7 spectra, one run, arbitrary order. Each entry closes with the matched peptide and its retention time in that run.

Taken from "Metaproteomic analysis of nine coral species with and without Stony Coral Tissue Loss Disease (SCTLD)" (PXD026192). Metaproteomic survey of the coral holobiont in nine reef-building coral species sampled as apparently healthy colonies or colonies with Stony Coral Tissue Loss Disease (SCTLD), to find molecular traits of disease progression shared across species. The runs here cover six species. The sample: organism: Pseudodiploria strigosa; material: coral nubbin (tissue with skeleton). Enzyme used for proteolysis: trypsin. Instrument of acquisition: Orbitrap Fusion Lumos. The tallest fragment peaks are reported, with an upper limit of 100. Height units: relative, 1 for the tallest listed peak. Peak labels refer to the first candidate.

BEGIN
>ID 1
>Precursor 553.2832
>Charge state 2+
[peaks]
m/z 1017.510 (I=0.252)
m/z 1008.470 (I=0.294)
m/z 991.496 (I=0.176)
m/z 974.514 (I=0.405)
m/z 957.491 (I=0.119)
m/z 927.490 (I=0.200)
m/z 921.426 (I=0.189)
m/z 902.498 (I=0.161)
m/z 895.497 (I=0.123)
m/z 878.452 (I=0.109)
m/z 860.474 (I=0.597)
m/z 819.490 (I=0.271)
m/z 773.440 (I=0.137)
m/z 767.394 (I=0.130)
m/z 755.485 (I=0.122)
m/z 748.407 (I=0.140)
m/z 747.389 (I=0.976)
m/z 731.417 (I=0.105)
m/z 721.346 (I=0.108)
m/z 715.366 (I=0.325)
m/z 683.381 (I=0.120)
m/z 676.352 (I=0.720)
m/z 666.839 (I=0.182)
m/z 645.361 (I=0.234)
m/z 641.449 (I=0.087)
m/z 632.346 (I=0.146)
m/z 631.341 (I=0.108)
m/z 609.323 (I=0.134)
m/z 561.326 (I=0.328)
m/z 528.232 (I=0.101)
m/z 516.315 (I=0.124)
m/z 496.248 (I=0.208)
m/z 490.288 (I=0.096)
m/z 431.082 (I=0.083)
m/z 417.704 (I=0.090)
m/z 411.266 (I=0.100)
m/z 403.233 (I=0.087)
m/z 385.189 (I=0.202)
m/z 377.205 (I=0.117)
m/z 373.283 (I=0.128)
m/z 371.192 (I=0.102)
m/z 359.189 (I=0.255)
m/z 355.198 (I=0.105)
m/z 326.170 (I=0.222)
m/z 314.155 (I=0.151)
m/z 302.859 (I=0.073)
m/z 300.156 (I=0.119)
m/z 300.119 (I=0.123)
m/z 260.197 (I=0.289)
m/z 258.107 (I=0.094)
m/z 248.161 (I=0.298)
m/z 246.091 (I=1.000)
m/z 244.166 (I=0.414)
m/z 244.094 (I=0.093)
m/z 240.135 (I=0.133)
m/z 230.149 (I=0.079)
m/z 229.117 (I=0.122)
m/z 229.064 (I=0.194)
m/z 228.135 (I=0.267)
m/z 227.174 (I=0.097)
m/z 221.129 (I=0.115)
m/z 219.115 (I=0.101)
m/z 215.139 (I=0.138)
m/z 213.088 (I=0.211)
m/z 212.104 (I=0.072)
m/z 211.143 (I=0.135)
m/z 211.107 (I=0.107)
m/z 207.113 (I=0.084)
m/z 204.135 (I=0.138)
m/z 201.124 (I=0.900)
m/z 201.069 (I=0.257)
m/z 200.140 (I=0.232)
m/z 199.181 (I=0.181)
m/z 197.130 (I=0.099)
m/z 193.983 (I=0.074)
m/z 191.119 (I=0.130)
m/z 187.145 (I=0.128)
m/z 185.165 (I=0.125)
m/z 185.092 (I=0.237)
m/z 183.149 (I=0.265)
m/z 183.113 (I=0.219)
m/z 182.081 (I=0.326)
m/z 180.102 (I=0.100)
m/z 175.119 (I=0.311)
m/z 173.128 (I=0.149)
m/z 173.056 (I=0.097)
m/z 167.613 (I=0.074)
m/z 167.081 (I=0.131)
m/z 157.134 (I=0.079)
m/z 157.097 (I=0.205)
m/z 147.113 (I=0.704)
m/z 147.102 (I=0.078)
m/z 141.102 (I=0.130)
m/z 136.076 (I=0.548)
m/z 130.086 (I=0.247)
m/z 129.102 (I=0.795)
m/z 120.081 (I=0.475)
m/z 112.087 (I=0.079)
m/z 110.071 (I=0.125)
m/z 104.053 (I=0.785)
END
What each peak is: 246.091 [b2]; 747.389 [y7]; 129.102 [y1-H2O]; 104.053 [imm. M]; 676.352 [y6]; 147.113 [y1]; 860.474 [y8]; 974.514 [y9]; 561.326 [y5]; 248.161 [y2]; 359.189 [y3-H2O]; 130.086 [y1-NH3]; 229.064 [b2-NH3]; 957.491 [y9-NH3]; 300.156 [internal-LAD]; 377.205 [y3]; 371.192 [internal-LADA]; 490.288 [y4]; 258.107 [internal-ADA]; 230.149 [y2-H2O]
Potential peptides:
1. MNLADALETK	confident
Recorded at 42.7 min

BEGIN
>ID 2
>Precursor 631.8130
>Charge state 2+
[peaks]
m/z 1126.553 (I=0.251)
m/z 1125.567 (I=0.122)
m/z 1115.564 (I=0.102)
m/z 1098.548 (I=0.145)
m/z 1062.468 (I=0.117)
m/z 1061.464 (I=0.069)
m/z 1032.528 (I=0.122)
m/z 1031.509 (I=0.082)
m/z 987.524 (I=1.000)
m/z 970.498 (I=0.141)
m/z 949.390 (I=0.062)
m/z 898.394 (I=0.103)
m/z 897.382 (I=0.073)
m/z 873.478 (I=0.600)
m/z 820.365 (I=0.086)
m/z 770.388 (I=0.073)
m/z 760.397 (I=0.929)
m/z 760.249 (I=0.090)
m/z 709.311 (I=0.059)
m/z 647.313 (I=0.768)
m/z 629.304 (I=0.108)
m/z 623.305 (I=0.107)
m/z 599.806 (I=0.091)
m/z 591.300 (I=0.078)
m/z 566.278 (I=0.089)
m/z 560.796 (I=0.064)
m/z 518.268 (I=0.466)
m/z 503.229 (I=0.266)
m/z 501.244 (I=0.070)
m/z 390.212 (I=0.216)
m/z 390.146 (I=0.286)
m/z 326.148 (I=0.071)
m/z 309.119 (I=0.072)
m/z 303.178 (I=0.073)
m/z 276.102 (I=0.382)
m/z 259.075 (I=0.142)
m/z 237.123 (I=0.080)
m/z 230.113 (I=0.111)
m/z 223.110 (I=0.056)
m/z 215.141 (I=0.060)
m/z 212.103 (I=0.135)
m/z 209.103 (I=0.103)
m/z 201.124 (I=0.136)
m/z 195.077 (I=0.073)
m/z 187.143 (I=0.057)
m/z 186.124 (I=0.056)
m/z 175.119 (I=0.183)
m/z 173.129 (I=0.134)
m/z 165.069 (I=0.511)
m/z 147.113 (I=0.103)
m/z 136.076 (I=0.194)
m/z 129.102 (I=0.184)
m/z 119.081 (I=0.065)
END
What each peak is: 987.524 [y8]; 760.397 [y6]; 647.313 [y5]; 873.478 [y7]; 518.268 [y4]; 276.102 [b2]; 390.146 [b3]; 503.229 [b4]; 390.212 [y3]; 175.119 [y1]; 1098.548 [y9-NH3]; 259.075 [b2-NH3]; 970.498 [y8-NH3]; 212.103 [b2-CH4SO]; 629.304 [y5-H2O]; 623.305 [precursor-NH3 2+]; 303.178 [y2]; 326.148 [b3-CH4SO]; 501.244 [y4-NH3]
Potential peptides:
1. M(ox)QNLLEQSQR	confident
Recorded at 27.2 min

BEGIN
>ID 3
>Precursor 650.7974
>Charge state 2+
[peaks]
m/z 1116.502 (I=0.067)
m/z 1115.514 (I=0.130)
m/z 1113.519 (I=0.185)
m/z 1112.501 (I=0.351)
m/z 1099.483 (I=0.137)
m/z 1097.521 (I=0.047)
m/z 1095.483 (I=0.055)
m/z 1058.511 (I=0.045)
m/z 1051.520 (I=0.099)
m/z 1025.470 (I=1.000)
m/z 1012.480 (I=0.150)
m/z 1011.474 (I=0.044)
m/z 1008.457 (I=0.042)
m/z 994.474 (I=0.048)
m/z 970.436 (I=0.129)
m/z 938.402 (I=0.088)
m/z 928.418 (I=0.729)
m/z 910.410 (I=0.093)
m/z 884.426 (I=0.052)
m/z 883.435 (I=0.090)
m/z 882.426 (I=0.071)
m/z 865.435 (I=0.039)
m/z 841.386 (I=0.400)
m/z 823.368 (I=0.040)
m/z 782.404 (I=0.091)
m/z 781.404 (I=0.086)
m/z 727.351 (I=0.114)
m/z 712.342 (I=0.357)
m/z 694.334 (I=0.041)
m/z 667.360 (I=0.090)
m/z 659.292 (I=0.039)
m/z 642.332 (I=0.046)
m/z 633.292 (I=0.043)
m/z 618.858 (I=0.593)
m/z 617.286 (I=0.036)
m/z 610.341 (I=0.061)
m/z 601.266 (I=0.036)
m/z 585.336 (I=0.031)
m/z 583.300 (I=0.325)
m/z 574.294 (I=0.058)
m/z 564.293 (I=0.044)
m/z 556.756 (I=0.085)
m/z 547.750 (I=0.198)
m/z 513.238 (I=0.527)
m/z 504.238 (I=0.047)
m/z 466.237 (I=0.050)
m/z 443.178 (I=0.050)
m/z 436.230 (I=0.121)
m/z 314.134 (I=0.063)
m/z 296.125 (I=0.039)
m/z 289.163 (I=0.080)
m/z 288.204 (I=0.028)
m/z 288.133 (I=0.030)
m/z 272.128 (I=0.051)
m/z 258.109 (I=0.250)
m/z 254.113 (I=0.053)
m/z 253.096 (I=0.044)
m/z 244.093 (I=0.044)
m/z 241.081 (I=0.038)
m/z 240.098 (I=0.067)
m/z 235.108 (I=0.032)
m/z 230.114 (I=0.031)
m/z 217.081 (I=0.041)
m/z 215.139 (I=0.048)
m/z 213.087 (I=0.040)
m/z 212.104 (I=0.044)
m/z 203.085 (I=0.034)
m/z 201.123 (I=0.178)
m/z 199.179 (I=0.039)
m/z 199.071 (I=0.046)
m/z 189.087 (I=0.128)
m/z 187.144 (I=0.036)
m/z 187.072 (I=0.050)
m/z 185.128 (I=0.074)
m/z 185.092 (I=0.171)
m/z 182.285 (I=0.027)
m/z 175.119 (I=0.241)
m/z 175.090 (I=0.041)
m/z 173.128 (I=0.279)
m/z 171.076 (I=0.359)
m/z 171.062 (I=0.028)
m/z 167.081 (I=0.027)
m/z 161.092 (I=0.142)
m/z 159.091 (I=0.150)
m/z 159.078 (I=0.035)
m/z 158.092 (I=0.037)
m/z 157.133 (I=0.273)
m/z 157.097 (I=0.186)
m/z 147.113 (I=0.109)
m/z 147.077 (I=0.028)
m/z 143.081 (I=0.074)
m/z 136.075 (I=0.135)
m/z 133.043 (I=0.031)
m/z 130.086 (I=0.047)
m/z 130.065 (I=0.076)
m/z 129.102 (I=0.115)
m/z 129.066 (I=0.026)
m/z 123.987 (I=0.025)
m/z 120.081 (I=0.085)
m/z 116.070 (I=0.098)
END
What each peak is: 1025.470 [y8]; 928.418 [y7]; 513.238 [y8 2+]; 841.386 [y6]; 171.076 [b2-H2O]; 712.342 [y5]; 1112.501 [y9]; 583.300 [y4]; 258.109 [b3-H2O]; 175.119 [y1]; 547.750 [y9-H2O 2+]; 157.097 [internal-SP-CO]; 185.092 [internal-SP]; 161.092 [a2]; 189.087 [b2]; 436.230 [y3]; 910.410 [y7-H2O]; 556.756 [y9 2+]; 120.081 [imm. F]; 289.163 [y2]; 314.134 [internal-PSE]; 1095.483 [y9-NH3]; 443.178 [internal-PSEE]; 504.238 [y8-H2O 2+]; 199.071 [internal-SE-H2O]; 217.081 [internal-SE]; 694.334 [y5-H2O]; 823.368 [y6-H2O]; 296.125 [internal-PSE-H2O]; 158.092 [y1-NH3]; 167.081 [internal-SP-H2O]
Potential peptides:
1. STSPSEEFFNR	confident
Recorded at 36.6 min

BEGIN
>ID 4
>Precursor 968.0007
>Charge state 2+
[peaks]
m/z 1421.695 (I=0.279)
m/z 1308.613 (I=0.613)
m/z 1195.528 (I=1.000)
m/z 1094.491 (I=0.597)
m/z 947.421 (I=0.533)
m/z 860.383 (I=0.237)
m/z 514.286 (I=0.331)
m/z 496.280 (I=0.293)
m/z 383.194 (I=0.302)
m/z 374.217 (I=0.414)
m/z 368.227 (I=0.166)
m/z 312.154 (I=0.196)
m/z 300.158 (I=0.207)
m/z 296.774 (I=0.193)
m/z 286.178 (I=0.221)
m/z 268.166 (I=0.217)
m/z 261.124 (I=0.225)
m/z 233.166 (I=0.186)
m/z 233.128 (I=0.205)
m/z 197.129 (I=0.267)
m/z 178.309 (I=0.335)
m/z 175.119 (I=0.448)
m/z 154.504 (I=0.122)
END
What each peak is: 1195.528 [y11]; 1308.613 [y12]; 1094.491 [y10]; 947.421 [y9]; 175.119 [y1]; 374.217 [y3]; 514.286 [b5]; 496.280 [b5-H2O]; 1421.695 [y13]; 197.129 [b2-H2O]; 860.383 [y8]; 286.178 [b3]; 268.166 [b3-H2O]
Potential peptides:
1. LTALDLLTFSGAENDAQR	confident
Recorded at 64.8 min

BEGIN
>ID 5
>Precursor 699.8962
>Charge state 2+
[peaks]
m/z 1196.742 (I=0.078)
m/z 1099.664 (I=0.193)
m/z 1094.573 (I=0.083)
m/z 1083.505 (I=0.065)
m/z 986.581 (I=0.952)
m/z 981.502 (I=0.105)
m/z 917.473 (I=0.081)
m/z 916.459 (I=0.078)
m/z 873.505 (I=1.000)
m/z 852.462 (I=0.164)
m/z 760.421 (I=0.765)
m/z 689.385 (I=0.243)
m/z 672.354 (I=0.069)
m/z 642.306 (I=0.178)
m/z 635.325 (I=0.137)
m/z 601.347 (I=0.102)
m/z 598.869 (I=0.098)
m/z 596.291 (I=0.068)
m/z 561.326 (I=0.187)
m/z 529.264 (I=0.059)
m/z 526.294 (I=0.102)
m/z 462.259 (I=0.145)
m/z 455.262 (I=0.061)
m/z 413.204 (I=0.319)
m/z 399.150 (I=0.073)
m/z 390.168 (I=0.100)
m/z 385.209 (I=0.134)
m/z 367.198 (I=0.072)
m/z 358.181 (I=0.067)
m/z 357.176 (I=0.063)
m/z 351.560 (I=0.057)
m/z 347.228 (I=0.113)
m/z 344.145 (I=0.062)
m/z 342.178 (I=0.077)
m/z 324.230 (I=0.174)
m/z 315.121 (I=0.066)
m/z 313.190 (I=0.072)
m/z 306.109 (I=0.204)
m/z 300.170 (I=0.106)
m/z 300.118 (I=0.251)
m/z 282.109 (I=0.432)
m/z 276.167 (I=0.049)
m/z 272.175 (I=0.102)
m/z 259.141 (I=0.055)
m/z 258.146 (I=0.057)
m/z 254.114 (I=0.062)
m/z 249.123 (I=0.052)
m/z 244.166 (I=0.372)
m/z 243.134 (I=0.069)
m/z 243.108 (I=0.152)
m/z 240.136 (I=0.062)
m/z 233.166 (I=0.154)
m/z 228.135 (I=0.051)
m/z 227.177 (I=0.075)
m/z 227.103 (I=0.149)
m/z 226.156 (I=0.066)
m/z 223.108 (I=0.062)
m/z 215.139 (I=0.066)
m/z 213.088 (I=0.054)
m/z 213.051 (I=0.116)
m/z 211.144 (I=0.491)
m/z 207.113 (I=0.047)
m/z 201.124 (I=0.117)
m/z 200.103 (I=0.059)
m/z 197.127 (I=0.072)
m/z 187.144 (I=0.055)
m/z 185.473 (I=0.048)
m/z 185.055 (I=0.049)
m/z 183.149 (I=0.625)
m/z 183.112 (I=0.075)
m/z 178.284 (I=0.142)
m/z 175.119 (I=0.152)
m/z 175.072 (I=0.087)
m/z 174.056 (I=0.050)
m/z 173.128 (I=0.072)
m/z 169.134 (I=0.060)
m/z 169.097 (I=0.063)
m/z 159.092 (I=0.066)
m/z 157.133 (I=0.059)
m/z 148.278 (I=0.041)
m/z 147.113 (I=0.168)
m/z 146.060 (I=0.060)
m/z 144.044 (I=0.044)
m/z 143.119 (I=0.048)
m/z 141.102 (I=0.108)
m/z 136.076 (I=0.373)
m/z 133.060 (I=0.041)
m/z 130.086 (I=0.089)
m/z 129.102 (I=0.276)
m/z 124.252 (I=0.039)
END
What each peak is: 873.505 [y8]; 986.581 [y9]; 760.421 [y7]; 183.149 [internal-PI-CO]; 211.144 [internal-PI]; 282.109 [b3-H2O]; 413.204 [b4]; 129.102 [y1-H2O]; 300.118 [b3]; 689.385 [y6]; 1099.664 [y10]; 561.326 [y5]; 324.230 [internal-PII]; 147.113 [y1]; 462.259 [y4]; 385.209 [a4]; 201.124 [internal-SL]; 347.228 [y3]; 526.294 [b5]; 598.869 [y11 2+]; 130.086 [y1-NH3]; 175.072 [a2]; 1196.742 [y11]; 183.112 [internal-SL-H2O]; 227.177 [internal-II]; 173.128 [internal-SL-CO]; 313.190 [internal-LAQ]; 672.354 [y6-NH3]; 200.103 [internal-AQ]; 228.135 [internal-QV]; 185.055 [b2-H2O]
Potential peptides:
1. DSPIILAQVDSLK	confident
Recorded at 54.2 min

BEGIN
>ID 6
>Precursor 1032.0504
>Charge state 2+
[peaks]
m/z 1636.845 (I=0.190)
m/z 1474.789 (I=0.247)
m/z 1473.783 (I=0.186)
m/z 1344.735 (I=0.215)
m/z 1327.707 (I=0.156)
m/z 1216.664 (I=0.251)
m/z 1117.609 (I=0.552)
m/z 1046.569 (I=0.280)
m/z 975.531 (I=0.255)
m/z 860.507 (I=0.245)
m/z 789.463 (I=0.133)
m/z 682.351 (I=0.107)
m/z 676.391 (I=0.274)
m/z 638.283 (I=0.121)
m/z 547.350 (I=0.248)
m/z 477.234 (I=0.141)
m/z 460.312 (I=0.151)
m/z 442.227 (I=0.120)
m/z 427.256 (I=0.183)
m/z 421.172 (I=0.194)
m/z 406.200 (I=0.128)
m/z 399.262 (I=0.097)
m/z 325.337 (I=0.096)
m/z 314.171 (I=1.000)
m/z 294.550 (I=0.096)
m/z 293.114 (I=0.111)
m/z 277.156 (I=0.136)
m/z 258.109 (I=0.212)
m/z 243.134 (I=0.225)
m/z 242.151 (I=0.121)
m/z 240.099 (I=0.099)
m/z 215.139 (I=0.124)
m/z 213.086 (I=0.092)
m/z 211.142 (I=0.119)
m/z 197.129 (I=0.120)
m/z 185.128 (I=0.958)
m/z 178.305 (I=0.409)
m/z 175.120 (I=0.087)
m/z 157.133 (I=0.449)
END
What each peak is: 314.171 [b3]; 185.128 [b2]; 1117.609 [y11]; 157.133 [a2]; 1046.569 [y10]; 676.391 [y6]; 975.531 [y9]; 1216.664 [y12]; 547.350 [y5]; 1474.789 [y14 iso1]; 860.507 [y8]; 243.134 [internal-LE]; 1344.735 [y13]; 258.109 [internal-EQ]; 421.172 [internal-YEQ]; 1636.845 [y15]; 1473.783 [y14]; 427.256 [b4]; 1327.707 [y13-NH3]; 460.312 [y4]; 277.156 [internal-IY]; 789.463 [y7]; 215.139 [internal-LE-CO]; 242.151 [internal-VAA]; 293.114 [internal-YE]; 240.099 [internal-EQ-H2O]; 399.262 [a4]
Potential peptides:
1. ALEIYEQVAADAIESSLLK	confident
Recorded at 69.6 min

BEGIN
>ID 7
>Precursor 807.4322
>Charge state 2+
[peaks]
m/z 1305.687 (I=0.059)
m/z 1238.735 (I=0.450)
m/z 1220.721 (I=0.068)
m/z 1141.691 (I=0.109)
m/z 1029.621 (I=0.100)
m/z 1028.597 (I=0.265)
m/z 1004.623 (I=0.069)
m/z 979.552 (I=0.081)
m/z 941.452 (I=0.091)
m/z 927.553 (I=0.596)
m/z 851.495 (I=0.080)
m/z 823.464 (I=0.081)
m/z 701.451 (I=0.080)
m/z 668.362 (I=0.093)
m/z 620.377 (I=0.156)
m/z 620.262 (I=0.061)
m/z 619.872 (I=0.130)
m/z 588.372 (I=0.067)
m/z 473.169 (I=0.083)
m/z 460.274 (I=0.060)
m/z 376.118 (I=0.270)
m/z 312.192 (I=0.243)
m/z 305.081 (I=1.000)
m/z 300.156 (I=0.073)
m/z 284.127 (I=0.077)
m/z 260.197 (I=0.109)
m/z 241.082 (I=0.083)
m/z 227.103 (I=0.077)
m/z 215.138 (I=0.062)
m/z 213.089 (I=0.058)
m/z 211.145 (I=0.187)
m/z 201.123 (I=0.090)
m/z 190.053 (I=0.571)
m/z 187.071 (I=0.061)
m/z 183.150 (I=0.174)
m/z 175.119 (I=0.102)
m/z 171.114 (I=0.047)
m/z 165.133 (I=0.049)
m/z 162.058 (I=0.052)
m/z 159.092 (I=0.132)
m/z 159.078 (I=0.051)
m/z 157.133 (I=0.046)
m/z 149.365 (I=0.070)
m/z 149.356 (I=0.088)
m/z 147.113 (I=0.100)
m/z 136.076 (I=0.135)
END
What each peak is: 305.081 [b2]; 927.553 [y8]; 190.053 [b1]; 1238.735 [y11]; 376.118 [b3]; 1028.597 [y9]; 312.192 [internal-PLT]; 211.145 [internal-PL]; 183.150 [internal-PL-CO]; 620.377 [y11 2+ iso1]; 619.872 [y11 2+]; 1141.691 [y10]; 260.197 [y2]; 147.113 [y1]; 668.362 [internal-PELKAE]; 473.169 [b4]; 241.082 [b2-CH4SO]; 701.451 [y6]; 284.127 [internal-DAP]; 227.103 [internal-PE]; 1220.721 [y11-H2O]; 588.372 [y5]; 215.138 [internal-LT]; 187.071 [internal-DA]; 460.274 [y4]; 162.058 [a1]; 159.078 [internal-DA-CO]
Potential peptides:
1. (ac)-M(ox)DAPLTPELKAELK	confident
Recorded at 46.4 min